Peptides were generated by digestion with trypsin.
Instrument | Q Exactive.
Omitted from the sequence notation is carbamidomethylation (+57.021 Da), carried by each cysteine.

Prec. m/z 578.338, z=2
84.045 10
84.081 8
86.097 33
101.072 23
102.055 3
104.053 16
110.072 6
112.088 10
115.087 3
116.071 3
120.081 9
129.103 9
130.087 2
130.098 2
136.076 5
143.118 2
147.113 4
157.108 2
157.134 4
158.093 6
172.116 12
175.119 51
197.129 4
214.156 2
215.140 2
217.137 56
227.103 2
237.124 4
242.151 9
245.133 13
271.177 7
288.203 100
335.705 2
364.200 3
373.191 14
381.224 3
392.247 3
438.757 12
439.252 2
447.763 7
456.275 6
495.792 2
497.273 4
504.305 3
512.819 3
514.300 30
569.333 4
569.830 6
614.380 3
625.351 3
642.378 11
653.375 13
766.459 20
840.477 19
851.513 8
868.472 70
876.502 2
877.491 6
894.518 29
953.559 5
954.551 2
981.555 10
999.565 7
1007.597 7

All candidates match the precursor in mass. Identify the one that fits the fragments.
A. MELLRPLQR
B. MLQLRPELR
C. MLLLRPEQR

B, i.e. MLQLRPELR. Compare the matched b and y ions: 3 for A, 12 for B and 5 for C.

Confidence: 99%
Fragment assignments: y2 288.203; b7 868.472; a2 217.137; y1 175.119; imm. L/I 86.097; y4 514.300; y7-NH3 894.518; imm. Q 101.072; y6-NH3 766.459; a7 840.477; imm. M 104.053; b3 373.191; b2 245.133; y5-NH3 653.375; b5 642.378; b8 981.555; imm. E-H2O 84.045; imm. R-NH3 112.088; int(LQ) 242.151; y8-NH3 1007.597; y2-NH3 271.177; y7-NH3++ 447.763; y7++ 456.275; precursor-NH3++ 569.830; y1-NH3 158.093; a8 953.559; precursor-H2O++ 569.333; y4-NH3 497.273; y6++ 392.247; a5 614.380; b5-NH3 625.351; y8-NH3++ 504.305; y8++ 512.819; imm. E 102.055; int(LQ-CO) 214.156; y1-H2O 157.108; int(PE) 227.103; y5++ 335.705